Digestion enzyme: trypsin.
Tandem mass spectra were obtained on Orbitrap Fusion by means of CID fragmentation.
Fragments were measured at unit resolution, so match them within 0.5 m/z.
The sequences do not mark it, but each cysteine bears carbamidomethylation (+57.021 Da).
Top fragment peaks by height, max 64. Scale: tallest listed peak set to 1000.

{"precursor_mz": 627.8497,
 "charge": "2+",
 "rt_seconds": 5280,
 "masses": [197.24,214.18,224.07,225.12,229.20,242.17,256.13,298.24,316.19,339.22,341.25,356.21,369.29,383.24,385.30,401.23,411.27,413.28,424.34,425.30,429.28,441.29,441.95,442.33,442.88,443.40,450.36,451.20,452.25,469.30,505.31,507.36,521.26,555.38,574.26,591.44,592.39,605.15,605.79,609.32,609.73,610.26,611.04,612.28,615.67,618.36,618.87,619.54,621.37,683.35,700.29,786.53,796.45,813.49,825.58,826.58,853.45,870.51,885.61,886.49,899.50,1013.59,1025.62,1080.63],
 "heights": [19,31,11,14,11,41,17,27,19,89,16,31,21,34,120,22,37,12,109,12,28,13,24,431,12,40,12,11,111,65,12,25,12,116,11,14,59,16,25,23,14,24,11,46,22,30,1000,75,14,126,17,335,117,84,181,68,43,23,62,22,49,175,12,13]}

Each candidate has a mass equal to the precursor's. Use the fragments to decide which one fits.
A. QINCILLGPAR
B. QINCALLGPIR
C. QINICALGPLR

C, sequence QINICALGPLR.

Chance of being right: 99%
What each peak is: a2 214.18 | b2 242.17 | b3-NH3 339.22 | b3 356.21 | y3 385.30 | y4-H2O 424.34 | y4 442.33 | b4-NH3 452.25 | b4 469.30 | y9^2 507.36 | y5 555.38 | y6-NH3 609.32 | b5-NH3 612.28 | p-H2O^2 618.87 | b6-NH3 683.35 | y7 786.53 | b7-NH3 796.45 | b7 813.49 | b8-NH3 853.45 | b8 870.51 | y8 899.50 | y9 1013.59 | b10 1080.63